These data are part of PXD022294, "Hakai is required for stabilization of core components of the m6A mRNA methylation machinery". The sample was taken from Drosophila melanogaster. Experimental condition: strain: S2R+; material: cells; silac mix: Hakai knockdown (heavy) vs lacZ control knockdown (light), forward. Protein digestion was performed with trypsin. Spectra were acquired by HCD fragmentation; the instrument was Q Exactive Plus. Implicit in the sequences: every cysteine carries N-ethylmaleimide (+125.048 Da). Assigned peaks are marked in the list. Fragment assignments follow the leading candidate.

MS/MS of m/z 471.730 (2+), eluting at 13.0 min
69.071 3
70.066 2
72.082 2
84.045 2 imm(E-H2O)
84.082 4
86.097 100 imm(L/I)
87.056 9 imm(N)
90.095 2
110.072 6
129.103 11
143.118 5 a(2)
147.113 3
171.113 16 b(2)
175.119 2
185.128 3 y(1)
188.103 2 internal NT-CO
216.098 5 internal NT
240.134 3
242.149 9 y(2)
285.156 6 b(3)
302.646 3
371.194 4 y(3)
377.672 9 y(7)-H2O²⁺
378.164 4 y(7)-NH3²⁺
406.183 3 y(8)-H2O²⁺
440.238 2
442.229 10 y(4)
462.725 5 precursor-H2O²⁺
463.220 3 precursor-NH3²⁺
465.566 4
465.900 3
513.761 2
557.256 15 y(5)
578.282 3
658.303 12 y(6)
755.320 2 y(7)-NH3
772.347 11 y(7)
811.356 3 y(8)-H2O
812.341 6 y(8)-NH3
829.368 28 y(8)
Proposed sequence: IGNTDAEGR(+10) (confident)
Modifications: a heavy SILAC label on R9
Molecular formula: C30[13C]6H61N9[15N]4O16
Matched intensity: 83%
Measured neutral mass: 941.445 Da